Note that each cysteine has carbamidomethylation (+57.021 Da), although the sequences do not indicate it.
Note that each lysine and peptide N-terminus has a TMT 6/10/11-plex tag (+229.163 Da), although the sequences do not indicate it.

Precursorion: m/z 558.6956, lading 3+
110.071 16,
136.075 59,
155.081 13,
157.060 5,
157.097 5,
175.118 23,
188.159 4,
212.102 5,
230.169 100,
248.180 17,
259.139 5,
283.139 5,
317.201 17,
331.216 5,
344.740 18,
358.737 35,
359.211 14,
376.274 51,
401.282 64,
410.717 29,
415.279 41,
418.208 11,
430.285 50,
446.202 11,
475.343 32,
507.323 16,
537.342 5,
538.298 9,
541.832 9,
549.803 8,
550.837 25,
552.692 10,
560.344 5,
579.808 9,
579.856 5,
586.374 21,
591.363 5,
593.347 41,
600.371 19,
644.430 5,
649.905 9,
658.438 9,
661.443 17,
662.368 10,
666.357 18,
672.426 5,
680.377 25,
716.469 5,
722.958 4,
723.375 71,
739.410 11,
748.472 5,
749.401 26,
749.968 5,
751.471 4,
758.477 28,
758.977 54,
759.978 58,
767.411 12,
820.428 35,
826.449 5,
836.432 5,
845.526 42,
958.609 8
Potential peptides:
- EKLPSSVVK: 0.99
Chemical formula: C68[13C]12H139N14[15N]3O20
Precursor error: -2.8 ppm
Source protein: Elongin-A (Eloa, Q8CB77)
Position in protein: 286-294
Observed mass: 1673.065 Da
Order not fixed by the main ion series: none
Peak labels: y1+ (376.27); y2+ (475.34); y4+ (661.44); y5+ (748.47); y6+ (845.53); y7+ (958.61); y8++ (658.44); b1+ (359.21); b2+ (716.47); b2++ (358.74); b3++ (415.28); b5++ (507.32); b6++ (550.84); b7++ (600.37); b8++ (649.91); b6-H2O++ (541.83); b7-H2O++ (591.36); a1+ (331.22); p-H2O+++ (552.69); intact tag (230.17)

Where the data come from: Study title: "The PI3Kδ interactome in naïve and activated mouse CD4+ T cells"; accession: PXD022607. The sample material stems from Mus musculus. Recorded for this sample: material: CD4+ T cell blasts; extract: streptavidin affinity purification; mixed: p110δ-AviTag vs control pull-down, unstimulated vs TCR-stimulated. The digestion used trypsin. Instrument: Q Exactive Plus; fragmentation: HCD.